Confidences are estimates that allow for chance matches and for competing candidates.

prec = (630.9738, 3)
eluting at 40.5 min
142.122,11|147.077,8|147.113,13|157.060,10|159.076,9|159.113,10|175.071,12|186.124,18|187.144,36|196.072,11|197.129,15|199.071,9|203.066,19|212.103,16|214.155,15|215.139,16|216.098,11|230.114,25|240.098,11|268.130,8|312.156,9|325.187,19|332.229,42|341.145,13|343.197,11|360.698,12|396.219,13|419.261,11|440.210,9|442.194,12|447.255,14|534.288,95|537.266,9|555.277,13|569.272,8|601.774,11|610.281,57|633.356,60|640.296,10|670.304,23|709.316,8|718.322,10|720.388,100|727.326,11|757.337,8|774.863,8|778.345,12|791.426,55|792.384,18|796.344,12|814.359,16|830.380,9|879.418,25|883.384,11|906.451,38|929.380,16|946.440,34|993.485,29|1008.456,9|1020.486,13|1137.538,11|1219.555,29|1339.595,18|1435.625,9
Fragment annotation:
y1: 147.113
y3: 332.229
y4: 419.261
y5: 534.288
y8: 792.384
y9: 879.418
y9^2: 440.210
y10: 1008.456
y12: 1219.555
y12^2: 610.281
y14: 1435.625
y14^2: 718.322
y15^2: 774.863
b2: 215.139
b3: 343.197
y12-NH3^2: 601.774
y14-H2O^2: 709.316
y16-NH3^2: 830.380
b2-H2O: 197.129
b3-H2O: 325.187
a2: 187.144
internal-EPN: 341.145
Putative IDs: {"ITQISEPNESGNSDSGKK": "99%"}
Modified residues: none; Intensity explained: 38%; Backbone bonds with an ion: 11 of 17; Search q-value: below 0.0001; Neutral mass: 1889.900 Da

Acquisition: The sample under study is from Arabidopsis thaliana. Recorded for this sample: material: seedlings; time: 8 days growth, 6 h biotin labelling; medium: liquid medium; extract: streptavidin-purified biotinylated proteins, on-bead trypsin digest. Peptides were generated by digestion with trypsin. The instrument was Q Exactive Plus.